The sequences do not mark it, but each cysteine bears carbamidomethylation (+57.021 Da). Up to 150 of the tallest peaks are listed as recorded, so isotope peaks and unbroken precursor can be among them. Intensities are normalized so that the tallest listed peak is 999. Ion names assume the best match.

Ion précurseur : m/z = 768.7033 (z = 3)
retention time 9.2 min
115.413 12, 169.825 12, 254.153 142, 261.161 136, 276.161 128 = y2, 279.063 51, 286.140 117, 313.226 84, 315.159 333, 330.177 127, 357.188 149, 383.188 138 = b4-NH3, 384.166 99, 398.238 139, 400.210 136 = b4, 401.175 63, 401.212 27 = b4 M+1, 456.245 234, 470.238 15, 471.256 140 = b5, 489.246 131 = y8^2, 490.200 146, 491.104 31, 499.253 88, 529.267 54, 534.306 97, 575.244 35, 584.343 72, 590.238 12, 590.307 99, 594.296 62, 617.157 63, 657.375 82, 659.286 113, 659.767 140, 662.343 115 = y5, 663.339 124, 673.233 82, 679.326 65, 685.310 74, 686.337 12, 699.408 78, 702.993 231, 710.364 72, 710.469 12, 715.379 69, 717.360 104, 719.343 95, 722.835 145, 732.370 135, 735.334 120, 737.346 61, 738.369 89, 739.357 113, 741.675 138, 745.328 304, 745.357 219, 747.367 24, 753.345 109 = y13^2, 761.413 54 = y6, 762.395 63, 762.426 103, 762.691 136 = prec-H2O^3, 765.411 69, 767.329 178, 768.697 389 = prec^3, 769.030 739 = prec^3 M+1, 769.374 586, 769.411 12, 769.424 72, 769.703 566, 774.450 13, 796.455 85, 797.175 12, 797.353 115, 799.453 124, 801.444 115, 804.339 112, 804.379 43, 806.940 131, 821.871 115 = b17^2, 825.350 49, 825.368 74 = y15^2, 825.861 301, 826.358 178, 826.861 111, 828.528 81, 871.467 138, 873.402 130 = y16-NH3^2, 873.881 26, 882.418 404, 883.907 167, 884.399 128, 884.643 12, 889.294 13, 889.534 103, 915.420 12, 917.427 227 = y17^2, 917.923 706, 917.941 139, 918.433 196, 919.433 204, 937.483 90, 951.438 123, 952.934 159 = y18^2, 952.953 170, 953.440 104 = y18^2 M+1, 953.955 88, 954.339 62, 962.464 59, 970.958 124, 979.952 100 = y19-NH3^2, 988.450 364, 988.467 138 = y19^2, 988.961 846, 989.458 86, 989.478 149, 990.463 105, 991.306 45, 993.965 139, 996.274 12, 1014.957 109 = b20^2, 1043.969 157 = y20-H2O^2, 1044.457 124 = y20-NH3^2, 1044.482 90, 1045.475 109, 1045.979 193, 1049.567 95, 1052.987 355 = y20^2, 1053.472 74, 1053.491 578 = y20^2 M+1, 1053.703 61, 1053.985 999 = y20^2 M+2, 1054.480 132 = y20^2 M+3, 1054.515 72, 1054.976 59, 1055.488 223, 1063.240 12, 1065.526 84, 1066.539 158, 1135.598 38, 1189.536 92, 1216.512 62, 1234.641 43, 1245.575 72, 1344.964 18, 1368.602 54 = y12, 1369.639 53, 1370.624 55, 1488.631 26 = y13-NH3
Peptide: AKEAAALGSHGSCSSEVEKETR
Confidence: strong
Could also be: nothing close
Chemical formula: C92H154N30O37S
Intensity explained: 28%
Source protein: V-type proton ATPase subunit G 1 (Atp6v1g1, Q9CR51)
Position in protein: 57-78
Species: Mus musculus
Order not shown by the fragments: A1-K2, A6-L7, G8-S9, G11-S14, S15-E16, E18-E20, T21-R22

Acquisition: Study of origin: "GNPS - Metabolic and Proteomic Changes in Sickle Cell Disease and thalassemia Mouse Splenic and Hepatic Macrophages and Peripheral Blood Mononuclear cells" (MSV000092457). The analysed material came from Mus musculus. Experimental condition: material: spleen macrophages; health: beta-thalassemia; genotype: Hbbth3/+ (heterozygous beta1/beta2 globin deletion). Protein digestion was performed with trypsin. Analysis was carried out on timsTOF Pro 2.